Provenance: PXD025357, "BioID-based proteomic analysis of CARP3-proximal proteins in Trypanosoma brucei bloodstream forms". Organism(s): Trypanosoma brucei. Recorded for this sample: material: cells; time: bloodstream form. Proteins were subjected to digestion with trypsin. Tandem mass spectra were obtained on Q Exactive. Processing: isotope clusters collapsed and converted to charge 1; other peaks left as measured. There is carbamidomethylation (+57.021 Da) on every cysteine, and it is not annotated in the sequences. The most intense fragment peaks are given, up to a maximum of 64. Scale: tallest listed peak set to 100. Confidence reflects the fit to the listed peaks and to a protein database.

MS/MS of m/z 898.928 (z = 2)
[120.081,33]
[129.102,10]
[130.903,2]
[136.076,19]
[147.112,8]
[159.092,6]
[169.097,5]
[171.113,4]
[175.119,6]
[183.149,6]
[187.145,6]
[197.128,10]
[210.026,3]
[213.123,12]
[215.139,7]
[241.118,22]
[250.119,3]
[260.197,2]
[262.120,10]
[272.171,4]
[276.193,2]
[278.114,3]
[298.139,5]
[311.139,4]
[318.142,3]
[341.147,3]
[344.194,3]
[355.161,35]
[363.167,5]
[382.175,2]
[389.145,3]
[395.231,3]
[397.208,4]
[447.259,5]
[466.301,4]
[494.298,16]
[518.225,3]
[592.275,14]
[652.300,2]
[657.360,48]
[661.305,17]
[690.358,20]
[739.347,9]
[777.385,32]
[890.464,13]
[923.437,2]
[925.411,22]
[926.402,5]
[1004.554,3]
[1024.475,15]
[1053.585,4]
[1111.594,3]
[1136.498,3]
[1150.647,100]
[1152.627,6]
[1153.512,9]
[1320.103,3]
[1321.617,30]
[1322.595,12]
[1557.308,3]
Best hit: ITFNPAEVGEFGCDLK - very high
Modified residues: only the fixed ones | Calculated monoisotopic mass: 1795.8451 Da | Bonds covered: 9 of 15 | Neutral mass: 1795.841 Da | Order not fixed by the main ion series: I1-T2, F3-N4, P5-A6, G9-E10, G12-D14
Peak identities: 120.081 [imm. F], 1321.617 [y12], 925.411 [y8], 661.305 [y12^2], 1024.475 [y9], 592.275 [y5], 197.128 [b2-18], 129.102 [y1-18], 739.347 [y6], 1153.512 [y10], 147.112 [y1], 215.139 [b2], 187.145 [a2], 298.139 [PAE internal], 363.167 [TFN internal], 397.208 [PAEV internal], 1136.498 [y10-17], 518.225 [y4-17], 344.194 [b3-18], 260.197 [y2], 652.300 [y12-18^2]